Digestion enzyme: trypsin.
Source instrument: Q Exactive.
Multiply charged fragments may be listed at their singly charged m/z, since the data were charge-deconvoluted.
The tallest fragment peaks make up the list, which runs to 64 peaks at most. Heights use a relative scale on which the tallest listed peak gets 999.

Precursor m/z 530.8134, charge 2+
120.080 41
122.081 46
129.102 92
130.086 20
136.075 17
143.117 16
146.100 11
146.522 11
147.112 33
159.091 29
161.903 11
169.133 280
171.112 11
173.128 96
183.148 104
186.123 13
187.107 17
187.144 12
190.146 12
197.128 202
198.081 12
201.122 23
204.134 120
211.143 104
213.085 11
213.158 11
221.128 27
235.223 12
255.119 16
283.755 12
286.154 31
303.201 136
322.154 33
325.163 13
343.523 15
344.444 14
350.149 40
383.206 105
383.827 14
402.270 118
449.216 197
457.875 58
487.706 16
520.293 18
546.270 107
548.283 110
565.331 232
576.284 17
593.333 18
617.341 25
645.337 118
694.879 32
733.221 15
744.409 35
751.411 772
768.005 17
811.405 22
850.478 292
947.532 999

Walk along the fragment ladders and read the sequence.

The precursor at m/z 530.8134 with charge 2+ has a neutral mass of 1059.612 Da.

y series read C-terminus first; origin at water plus a proton (19.018):
y1 147.112: +128.094 = K
y2 204.134: +57.022 = G
y3 303.201: +99.067 = V
y4 402.270: +99.069 = V
y5 565.331: +163.061 = Y
y6 751.411: +186.080 = W
y7 850.478: +99.067 = V
y8 947.532: +97.054 = P
Interval from the last y ion to the full peptide (MH+): 113.09 = L/I

Matched peptide: IPVWYVVGK. Calculated mass: 1059.612 Da. The masses do not tell L from I, so that choice is not read from the ladders.

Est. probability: 99%
Labelled peaks: 129.102 is y1-H2O, 130.086 is y1-NH3, 136.075 is imm. Y, 147.112 is y1, 159.091 is imm. W, 169.133 is int PV-CO, 183.148 is a2, 186.123 is y2-H2O, 187.107 is y2-NH3, 197.128 is int PV, 204.134 is y2, 211.143 is b2, 286.154 is int VW, 303.201 is y3, 322.154 is int WY-CO, 350.149 is int WY, 383.206 is int PVW, 402.270 is y4, 449.216 is int VWY, 546.270 is int PVWY, 548.283 is int VWYV, 565.331 is y5, 645.337 is int PVWYV, 744.409 is int PVWYVV, 751.411 is y6, 850.478 is y7, 947.532 is y8